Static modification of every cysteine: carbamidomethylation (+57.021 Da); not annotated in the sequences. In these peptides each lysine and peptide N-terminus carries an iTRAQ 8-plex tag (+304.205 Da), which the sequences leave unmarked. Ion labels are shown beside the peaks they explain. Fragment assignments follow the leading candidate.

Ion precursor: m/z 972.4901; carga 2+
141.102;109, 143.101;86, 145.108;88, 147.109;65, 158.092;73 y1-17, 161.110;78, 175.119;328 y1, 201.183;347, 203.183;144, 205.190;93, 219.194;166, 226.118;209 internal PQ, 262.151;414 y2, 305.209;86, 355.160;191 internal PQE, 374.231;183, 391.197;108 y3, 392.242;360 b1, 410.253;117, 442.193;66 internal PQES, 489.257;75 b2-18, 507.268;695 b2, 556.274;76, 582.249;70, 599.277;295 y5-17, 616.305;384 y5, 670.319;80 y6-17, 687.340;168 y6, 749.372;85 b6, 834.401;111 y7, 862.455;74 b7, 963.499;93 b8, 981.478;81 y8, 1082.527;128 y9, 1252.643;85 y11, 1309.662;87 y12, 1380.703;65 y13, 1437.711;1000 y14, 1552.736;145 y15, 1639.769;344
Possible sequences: {"SN(+0.98)GAGGLTFFAPQESR": "secure, 99%"}
PTMs: deamidation on N2
Formula: C78[13C]7H130N23[15N]O28
Monoisotopic mass: 1942.9692 Da
Precursor mass error: -1.8 ppm
Backbone bonds with an ion: 14 of 15
Protein match: AAA+ ATPase domain-containing protein (PHATRDRAFT_17504, B7FPI1)
Position in protein: 483-498
Taxon: Phaeodactylum tricornutum
Precursor neutral mass: 1942.966 Da

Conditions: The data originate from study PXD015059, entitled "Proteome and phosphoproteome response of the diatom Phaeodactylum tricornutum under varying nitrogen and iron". Biological source: Phaeodactylum tricornutum. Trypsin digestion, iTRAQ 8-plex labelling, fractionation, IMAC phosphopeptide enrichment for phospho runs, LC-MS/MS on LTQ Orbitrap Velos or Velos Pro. Enzyme: trypsin. The mass spectrometer used for acquisition was LTQ Orbitrap Velos.